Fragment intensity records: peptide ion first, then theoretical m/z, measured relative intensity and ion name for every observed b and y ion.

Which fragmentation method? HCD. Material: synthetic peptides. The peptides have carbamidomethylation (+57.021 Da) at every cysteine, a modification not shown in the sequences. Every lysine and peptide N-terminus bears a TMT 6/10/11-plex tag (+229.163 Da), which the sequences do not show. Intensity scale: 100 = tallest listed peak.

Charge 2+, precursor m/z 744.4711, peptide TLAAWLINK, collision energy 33
331.218 74 b1
376.276 50 y1
444.302 70 b2
490.319 88 y2
515.339 92 b3
586.376 100 b4
603.403 73 y3
716.487 62 y4
772.456 54 b5
885.540 42 b6
902.566 40 y5
973.603 31 y6
998.624 23 b7
1044.640 25 y7
1112.667 6 b8
1157.724 16 y8

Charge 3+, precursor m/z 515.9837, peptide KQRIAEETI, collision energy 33
132.102 38 y1
233.150 31 y2
294.218 3 b1^2+
358.247 2 b2^2+
436.298 5 b3^2+
492.840 3 b4^2+
528.358 5 b5^2+
592.879 22 b6^2+
657.401 100 b7^2+
707.925 77 b8^2+

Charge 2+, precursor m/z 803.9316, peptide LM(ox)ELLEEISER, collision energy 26
175.119 100 y1
343.254 73 b1
391.194 17 y3
490.290 17 b2
504.278 78 y4
619.332 36 b3
633.320 63 y5
732.416 24 b4
762.363 19 y6
845.500 27 b5
875.447 19 y7
974.543 49 b6
988.531 35 y8
1103.586 60 b7
1117.573 17 y9
1216.670 33 b8
1264.609 32 y10
1303.702 8 b9
1432.744 38 b10

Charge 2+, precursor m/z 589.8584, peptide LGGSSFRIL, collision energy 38
132.102 8 y1
245.186 14 y2
343.254 37 b1
400.276 10 b2
401.287 6 y3
457.297 10 b3
467.769 100 b7^2+
524.311 11 b8^2+
544.329 23 b4
548.355 4 y4
631.361 58 b5
635.388 4 y5
722.420 3 y6
778.430 18 b6
779.441 16 y7
836.462 46 y8